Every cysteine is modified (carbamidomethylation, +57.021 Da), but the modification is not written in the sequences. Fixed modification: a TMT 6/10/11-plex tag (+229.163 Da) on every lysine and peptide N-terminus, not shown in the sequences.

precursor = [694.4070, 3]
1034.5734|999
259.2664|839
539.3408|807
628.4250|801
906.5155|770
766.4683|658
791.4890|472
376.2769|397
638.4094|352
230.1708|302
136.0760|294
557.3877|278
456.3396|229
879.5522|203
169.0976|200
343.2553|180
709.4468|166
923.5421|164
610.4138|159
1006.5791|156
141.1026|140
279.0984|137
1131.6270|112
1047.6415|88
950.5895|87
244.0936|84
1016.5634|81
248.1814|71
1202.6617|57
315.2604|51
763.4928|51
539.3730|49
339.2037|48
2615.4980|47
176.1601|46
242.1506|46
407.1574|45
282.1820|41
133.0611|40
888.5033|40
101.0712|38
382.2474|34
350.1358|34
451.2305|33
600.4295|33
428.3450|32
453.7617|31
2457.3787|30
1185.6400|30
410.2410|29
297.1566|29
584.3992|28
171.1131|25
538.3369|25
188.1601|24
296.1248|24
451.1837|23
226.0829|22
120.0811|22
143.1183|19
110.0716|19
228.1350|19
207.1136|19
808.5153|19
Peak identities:
y1 376.2769
y2 539.3408
y3 638.4094
y4 709.4468
y5 766.4683
y6 879.5522
y7 950.5895
y8 1047.6415
b1 343.2553
b2 456.3396
b3 557.3877
b4 628.4250
b5 791.4890
b6 906.5155
b7 1034.5734
b8 1131.6270
b9 1202.6617
b3-18 539.3730
b4-18 610.4138
b6-18 888.5033
b7-18 1016.5634
b9-17 1185.6400
a1 315.2604
a2 428.3450
a4 600.4295
a5 763.4928
a7 1006.5791
int PA-28 141.1026
int LG-28 143.1183
int PA 169.0976
int LG 171.1131
int GAV 228.1350
int ALG 242.1506
int DQ 244.0936
int YD 279.0984
int PAL 282.1820
int QPA 297.1566
int PALG 339.2037
int AYD 350.1358
int YDQ 407.1574
int QPAL 410.2410
int TAYD 451.1837
imm Q 101.0712
imm Y 136.0760
tag ion 230.1708
Possible sequences:
1. LITAYDQPALGAVYK (high)
Protein match: Nicotinate phosphoribosyltransferase (pncB, O32090) | Location: 320-334 | Organism: Bacillus subtilis | Stretches of unproven order: none

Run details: The sample comes from Bacillus subtilis PY79. Recorded for this sample: strain: PY79; material: mature spores; extract: high pH reversed-phase peptide fraction; fraction: 6. Digestion of the proteins employed trypsin. Acquisition was done on Orbitrap Fusion.